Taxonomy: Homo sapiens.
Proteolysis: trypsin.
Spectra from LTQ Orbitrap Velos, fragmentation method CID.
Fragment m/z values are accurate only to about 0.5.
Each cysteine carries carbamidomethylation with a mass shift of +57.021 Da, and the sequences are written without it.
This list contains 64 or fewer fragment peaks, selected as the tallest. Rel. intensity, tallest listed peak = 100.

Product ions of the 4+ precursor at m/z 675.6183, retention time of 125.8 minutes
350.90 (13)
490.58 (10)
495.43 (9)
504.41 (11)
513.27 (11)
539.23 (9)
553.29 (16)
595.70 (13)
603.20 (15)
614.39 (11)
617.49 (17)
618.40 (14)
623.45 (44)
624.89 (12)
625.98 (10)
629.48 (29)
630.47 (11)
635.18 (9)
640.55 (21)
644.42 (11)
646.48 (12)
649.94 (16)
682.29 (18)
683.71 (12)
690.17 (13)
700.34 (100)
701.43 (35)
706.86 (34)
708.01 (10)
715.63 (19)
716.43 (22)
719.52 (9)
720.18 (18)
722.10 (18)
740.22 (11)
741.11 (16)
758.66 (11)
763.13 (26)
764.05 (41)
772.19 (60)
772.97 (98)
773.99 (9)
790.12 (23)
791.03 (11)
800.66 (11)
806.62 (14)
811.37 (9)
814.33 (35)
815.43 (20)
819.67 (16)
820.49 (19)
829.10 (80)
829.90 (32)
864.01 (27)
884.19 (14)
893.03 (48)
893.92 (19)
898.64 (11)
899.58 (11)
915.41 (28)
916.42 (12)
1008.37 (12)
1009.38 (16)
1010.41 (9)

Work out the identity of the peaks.
700.34 (y6), 829.10 (b13^2+), 772.19 (b12^2+), 893.03 (b14^2+), 701.43 (y6 M+1), 814.33 (y7), 706.86 (b11-H2O^2+), 915.41 (y8 or y15^2+), 815.43 (y7 M+1), 682.29 (y6-H2O), 603.20 (y5), 504.41 (b8^2+)

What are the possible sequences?
1. EK[Label:13C(6)15N(2)]LEAYQHLFYLLQTNPTYLAK[Label:13C(6)15N(2)], 0.99

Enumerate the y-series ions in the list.
y5, y6 and y7.